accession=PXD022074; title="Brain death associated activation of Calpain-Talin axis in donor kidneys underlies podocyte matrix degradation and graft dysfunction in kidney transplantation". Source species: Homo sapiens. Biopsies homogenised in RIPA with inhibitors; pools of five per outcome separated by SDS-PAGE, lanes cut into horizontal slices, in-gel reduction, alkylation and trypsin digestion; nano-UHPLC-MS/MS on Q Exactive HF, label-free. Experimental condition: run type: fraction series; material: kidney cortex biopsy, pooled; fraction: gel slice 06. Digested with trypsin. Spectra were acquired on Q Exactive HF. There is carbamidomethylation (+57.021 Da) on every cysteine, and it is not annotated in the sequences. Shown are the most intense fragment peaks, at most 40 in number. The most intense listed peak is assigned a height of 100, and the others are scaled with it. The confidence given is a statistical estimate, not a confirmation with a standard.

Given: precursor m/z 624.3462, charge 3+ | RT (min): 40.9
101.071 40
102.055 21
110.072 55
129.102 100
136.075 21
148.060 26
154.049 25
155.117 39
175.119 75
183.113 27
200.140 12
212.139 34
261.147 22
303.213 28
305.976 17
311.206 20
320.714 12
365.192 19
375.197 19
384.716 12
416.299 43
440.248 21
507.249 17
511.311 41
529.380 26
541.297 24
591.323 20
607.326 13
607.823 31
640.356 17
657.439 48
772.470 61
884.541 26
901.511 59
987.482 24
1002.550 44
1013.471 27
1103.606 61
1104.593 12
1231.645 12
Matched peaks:
imm. Q 101.071
imm. E 102.055
a2 155.117
y1 175.119
b2 183.113
y3-NH3++ 200.140
y2 303.213
b3 311.206
y5-NH3++ 320.714
b7++ 384.716
y3 416.299
b4 440.248
y4 529.380
b5 541.297
y10-H2O++ 607.326
y10-NH3++ 607.823
b6 640.356
y5 657.439
y6 772.470
y7 901.511
y8 1002.550
y9 1103.606
y10 1231.645
Match: [Delta:H(2)C(2)]-VGKETVQTTEDQILKR (0.90)
Modified residues: an acetaldehyde adduct on the N-terminus
Calculated mass: 1870.0160 Da
Error: +0.4 ppm
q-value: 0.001
Measured neutral mass: 1870.017 Da
Residues the ladder does not order: V1-G2